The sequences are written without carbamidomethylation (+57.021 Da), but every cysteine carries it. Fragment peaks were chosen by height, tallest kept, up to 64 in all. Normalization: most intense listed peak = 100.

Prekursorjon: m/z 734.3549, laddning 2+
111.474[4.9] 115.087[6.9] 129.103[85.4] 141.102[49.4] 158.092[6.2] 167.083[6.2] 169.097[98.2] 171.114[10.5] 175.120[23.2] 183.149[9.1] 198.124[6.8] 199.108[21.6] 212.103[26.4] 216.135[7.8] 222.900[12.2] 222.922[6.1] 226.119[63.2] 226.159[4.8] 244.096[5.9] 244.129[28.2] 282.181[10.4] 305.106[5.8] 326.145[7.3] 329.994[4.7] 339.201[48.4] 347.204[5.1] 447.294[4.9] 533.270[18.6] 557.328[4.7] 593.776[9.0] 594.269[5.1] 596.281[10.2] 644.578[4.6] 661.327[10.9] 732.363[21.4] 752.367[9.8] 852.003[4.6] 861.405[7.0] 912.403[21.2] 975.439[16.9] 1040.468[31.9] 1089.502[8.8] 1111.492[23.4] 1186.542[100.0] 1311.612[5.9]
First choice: APIPNNEAQGETAR, probability 0.90
Chemical formula: C60H98N20O23
Calculated monoisotopic mass: 1466.7114 Da
Intensity explained: 47%
Backbone bonds with an ion: 10 of 13
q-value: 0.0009
From protein: RFX-type winged-helix domain-containing protein (BJF96_g1402, A0A2J8E2X3)
Protein positions: 700-713
Organism: Verticillium dahliae
Termini: one end was not made by the enzyme
Order taken from the database: A1-P2, G10-E11, T12-A13
Ions assigned: y1 at 175.120, y3 at 347.204, y5 at 533.270, y6 at 661.327, y7 at 732.363, y8 at 861.405, y9 at 975.439, y10 at 1089.502, y11 at 1186.542, y11(2+) at 593.776, b2 at 169.097, b3 at 282.181, y1-17 at 158.092, a2 at 141.102, int. PN at 212.103, int. PNN at 326.145

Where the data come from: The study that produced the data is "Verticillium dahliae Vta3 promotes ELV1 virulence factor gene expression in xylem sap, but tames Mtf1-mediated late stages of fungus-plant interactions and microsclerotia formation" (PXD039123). Sampled organism(s): Verticillium dahliae JR2. Mycelium grown 5 days in potato dextrose medium; protein extraction, GFP-Trap agarose pull-down, chloroform-methanol extraction, trypsin digest with RapiGest, StageTip cleanup; nanoLC-MS/MS on Q Exactive HF (HCD), MaxQuant/Perseus label-free analysis. Experimental condition: strain: JR2; material: mycelium; medium: potato dextrose medium; time: 5 days growth; extract: GFP-Trap pull-down eluate. The peptides result from digestion with trypsin. Tandem mass spectra were obtained on Q Exactive HF. The peak lists were processed by MaxQuant, which moves fragments of known charge to their 1+ m/z.